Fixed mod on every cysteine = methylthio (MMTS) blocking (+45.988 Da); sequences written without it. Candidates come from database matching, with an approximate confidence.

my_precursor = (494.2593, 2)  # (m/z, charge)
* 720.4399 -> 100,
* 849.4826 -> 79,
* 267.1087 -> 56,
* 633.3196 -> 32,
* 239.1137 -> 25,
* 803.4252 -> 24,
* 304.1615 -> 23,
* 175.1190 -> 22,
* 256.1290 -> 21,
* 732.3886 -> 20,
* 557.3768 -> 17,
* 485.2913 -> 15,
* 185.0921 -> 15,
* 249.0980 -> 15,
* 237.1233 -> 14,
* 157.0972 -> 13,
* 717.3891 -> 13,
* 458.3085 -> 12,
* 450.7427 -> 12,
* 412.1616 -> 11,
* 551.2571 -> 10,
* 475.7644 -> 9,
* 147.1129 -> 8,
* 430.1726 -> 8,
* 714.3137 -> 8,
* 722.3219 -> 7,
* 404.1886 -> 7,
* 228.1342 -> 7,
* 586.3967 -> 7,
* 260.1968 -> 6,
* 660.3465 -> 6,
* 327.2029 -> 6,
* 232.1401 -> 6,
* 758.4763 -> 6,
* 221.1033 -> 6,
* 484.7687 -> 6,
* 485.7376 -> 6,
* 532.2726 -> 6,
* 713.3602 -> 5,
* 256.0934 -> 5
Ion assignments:
175.1190,y1 +R
304.1615,y2 +E
532.2726,y4 +LN[Deamidated]
633.3196,y5 +T
732.3886,y6 +V
803.4252,y7 +A
450.7427,y8^2+ +P
185.0921,b2 +SP
256.1290,b3 +A
157.0972,a2
228.1342,a3
Top hit: SPAVTLN[Deamidated]ER 0.98
Molecular formula: C41H70N12O16
Error: +0.8 ppm
Share of listed intensity explained: 29%
Bond coverage: 7 of 8
Protein: Bcl-2-associated transcription factor 1 (Bclaf1, Q8K019)
Protein positions: 621-629
Protein's organism: Mus musculus
Stretches of unproven order: L6-N7

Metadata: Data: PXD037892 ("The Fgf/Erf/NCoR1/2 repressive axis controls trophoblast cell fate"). The specimen is from Mus musculus. Experimental condition: strain: TSGFP trophoblast stem cell line; material: trophoblast stem cells; genotype: Tbl1x-3xFlag overexpression; treatment: PD0325901; dose: 3 µM; extract: anti-FLAG co-immunoprecipitation of nuclear extract, on-bead digest; method: Orbitrap Fusion Lumos. Proteolytic enzyme: trypsin. MS/MS fragmentation: HCD.